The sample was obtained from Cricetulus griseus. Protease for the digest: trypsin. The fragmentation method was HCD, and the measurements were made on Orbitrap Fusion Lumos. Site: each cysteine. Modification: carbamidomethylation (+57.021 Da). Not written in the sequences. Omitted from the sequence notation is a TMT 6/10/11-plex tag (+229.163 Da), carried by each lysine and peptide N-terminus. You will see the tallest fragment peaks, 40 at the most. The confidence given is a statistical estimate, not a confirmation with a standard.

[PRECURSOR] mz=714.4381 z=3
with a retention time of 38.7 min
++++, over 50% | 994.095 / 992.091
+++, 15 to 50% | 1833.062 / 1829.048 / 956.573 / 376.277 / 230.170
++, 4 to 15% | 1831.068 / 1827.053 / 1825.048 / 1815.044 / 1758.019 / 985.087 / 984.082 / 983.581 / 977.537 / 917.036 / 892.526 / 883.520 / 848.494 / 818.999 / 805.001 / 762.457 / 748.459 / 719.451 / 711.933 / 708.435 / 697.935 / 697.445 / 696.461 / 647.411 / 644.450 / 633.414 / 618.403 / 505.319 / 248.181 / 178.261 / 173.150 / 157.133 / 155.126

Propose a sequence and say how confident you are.
GKYKEETIEK
Match confidence: near certain

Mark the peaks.
376.28 → y1
505.32 → y2
618.40 → y3
719.45 → y4
848.49 → y5
977.54 → y6
644.45 → b2
647.41 → b5(2+)
711.93 → b6(2+)
762.46 → b7(2+)
819.00 → b8(2+)
883.52 → b9(2+)
708.44 → prec-H2O(3+)
230.17 → intact tag

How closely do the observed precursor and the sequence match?
The calculated m/z equals 714.4378; accordingly, the error equals +0.5 ppm.

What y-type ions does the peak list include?
y1, y2, y3, y4, y5 and y6.

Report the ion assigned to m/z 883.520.
The m/z 883.520 peak is b9(2+), meaning the first 9 residues (GKYKEETIE), charge 2+.